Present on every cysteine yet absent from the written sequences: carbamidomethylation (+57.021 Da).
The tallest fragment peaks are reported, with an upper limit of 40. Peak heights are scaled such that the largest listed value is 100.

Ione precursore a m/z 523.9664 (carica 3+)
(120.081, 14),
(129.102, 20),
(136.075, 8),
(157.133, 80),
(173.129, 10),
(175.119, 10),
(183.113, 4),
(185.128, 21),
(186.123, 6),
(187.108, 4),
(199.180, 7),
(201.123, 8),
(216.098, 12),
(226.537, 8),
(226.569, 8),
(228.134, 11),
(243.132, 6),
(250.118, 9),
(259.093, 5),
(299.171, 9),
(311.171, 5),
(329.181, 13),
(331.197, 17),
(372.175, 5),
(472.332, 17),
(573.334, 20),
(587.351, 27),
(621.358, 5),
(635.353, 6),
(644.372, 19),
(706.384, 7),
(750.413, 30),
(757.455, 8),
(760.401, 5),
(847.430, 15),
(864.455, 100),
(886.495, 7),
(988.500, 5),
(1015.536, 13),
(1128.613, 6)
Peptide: LSQLIEELAGGKPSK [confident, 99%]
Modified residues: none; Molecular formula: C69H120N18O23; Calculated monoisotopic mass: 1568.8774 Da; Precursor mass error: -0.0 ppm; Explained intensity: 28%; Backbone bonds with an ion: 8 of 14; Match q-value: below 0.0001; From protein: Phenylalanine--tRNA ligase beta subunit (pheT, H9UCZ5); Residues: 371-385; Organism: Fervidobacterium pennivorans; Precursor neutral mass: 1568.877 Da; Residues whose order the peaks leave open: L1-S2, G10-K12, P13-K15
Fragment assignments: [(331.197, "y3"), (573.334, "y6"), (644.372, "y7"), (757.455, "y8"), (886.495, "y9"), (1015.536, "y10"), (621.358, "y12(2+)"), (201.123, "b2"), (329.181, "b3"), (129.102, "y1-H2O"), (183.113, "b2-H2O"), (311.171, "b3-H2O"), (173.129, "a2"), (299.171, "int(LAGG)"), (372.175, "int(IEE)")]

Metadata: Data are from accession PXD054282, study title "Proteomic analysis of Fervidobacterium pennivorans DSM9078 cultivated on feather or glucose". Sample species: Fervidobacterium pennivorans DSM 9078. Conditions of this sample: strain: DSM 9078; genome: CP003260. Protease: trypsin. Acquired on Orbitrap Exploris 480.